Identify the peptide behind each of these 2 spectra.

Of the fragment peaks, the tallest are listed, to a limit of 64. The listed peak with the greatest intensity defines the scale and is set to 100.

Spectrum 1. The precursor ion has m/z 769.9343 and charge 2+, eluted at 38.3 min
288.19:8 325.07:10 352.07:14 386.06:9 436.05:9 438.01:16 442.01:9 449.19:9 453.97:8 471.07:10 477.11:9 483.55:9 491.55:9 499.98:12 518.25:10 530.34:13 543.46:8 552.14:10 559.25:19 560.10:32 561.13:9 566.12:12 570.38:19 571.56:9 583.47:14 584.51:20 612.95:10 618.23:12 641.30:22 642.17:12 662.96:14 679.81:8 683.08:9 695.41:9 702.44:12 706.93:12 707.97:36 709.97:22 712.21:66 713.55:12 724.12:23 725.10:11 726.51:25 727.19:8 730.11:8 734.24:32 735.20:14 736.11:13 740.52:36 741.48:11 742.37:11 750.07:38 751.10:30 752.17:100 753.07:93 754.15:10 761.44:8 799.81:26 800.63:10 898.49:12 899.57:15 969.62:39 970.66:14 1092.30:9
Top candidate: (ac)-M(ox)LPAVAVSEPVVLR (very strong, 99%)
Formula: C69H119N17O20S
Explained intensity: 22%
Organism: Homo sapiens
Stretches of unproven order: M1-V5, P10-V12, L13-R14
Assignments:
y6+	712.21
y9+	969.62
b7+	740.52
b6+	641.30
b5+	570.38
y5+	583.47
y9+ 13C	970.66
y8+	898.49
b6+ 13C	642.17
b7+ 13C	741.48
b5+ 13C	571.56
y2+	288.19

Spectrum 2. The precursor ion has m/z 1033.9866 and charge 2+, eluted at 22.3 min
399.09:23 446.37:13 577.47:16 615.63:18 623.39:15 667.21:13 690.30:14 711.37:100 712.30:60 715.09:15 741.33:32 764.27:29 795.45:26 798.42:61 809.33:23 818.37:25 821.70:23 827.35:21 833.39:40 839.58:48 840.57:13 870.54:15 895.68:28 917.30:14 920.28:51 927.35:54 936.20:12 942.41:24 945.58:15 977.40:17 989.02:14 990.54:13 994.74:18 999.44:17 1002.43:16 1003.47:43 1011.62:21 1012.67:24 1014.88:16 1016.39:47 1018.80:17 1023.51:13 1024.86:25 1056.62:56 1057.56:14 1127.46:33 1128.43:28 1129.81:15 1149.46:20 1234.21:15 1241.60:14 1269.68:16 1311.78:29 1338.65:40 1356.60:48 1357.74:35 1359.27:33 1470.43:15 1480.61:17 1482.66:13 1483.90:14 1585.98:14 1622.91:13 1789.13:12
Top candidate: GAAPEGDSAALAEESPPAPSSR (strong, 90%)
Formula: C85H135N25O35
Explained intensity: 44%
Organism: Homo sapiens
Stretches of unproven order: G1-E5, G6-A9, P16-A18, P19-R22
Assignments:
y7+	711.37
y8+	798.42
y7+ 13C	712.30
y10+	1056.62
y9+	927.35
b15+	1356.60
b15-H2O+	1338.65
b15+ 13C	1357.74
y11+	1127.46
y13+	1311.78
y11+ 13C	1128.43
p-H2O++	1024.86
y17++	821.70
b10-H2O+	809.33
b10+	827.35
b12+	1011.62
b14+	1269.68
a14+	1241.60
y10+ 13C	1057.56
b8-H2O+	667.21
y4+	446.37

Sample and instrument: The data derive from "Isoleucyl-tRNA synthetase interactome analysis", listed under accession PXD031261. Species: Homo sapiens. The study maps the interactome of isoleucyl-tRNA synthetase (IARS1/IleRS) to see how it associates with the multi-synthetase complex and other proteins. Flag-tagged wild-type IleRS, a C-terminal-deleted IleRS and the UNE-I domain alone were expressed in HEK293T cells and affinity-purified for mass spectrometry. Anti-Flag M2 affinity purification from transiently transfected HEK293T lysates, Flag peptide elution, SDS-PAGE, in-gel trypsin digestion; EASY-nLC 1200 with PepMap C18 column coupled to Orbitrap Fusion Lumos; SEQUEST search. Enzyme: trypsin. Instrument used: Orbitrap Fusion Lumos. Fragmentation used: CID. MS2 resolution: low (0.5 m/z tolerance).